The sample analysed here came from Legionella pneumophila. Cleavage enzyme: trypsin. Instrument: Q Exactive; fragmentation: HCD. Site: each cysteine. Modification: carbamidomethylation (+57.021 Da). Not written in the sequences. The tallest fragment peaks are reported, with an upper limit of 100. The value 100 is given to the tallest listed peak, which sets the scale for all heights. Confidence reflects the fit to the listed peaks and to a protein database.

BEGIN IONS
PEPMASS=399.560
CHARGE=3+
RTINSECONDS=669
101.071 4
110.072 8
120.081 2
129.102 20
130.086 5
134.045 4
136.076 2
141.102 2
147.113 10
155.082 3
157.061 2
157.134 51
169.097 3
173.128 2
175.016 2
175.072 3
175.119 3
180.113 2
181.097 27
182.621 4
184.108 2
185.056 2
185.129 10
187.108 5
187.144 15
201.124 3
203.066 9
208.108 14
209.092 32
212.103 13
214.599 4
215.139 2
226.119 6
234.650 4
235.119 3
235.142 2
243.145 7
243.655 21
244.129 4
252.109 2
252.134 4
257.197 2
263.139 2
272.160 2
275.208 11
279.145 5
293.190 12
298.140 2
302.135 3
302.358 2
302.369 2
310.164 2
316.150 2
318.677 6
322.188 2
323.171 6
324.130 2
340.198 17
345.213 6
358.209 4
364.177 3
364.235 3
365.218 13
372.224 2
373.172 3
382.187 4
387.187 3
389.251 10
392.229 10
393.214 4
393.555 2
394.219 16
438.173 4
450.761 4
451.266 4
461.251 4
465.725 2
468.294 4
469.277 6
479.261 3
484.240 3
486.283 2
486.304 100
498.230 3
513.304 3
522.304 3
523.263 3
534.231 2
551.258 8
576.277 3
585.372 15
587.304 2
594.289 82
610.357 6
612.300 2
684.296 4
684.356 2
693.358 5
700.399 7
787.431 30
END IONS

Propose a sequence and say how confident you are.
QPAISDVPNKK 0.99

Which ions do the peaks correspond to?
147.113  y1
275.208  y2
389.251  y3
486.304  y4
243.655  y4++
585.372  y5
293.190  y5++
700.399  y6
787.431  y7
394.219  y7++
450.761  y8++
486.283  y9++
226.119  b2
612.300  b6
129.102  y1-H2O
130.086  y1-NH3
257.197  y2-H2O
372.224  y3-NH3
468.294  y4-H2O
469.277  y4-NH3
235.142  y4-NH3++
208.108  b2-H2O
209.092  b2-NH3
279.145  b3-H2O
392.229  b4-H2O
393.214  b4-NH3
479.261  b5-H2O
594.289  b6-H2O
693.358  b7-H2O
101.071  a1
393.555  p-H2O+++
141.102  int PA-CO
157.134  int AI-CO
169.097  int PA
173.128  int IS-CO
175.072  int SD-CO
184.108  int PN-CO
185.056  int SD-H2O
185.129  int AI
201.124  int IS
203.066  int SD
212.103  int PN
243.145  int NK
272.160  int AIS
298.140  int ISD-H2O
302.135  int SDV
316.150  int ISD
340.198  int PNK
387.187  int AISD
484.240  int PAISD
451.266  y8++ 13C

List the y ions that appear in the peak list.
y1, y2, y3, y4, y5, y6, y7, y8 and y9.

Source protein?
Thioesterase domain-containing protein (JBK99_10455, A0AAQ2I674), residues 43 to 53; number of other genes with the same peptide: 3.

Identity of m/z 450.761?
That's y8++ at m/z 450.761, in other words the last 8 residues (ISDVPNKK), charge 2+.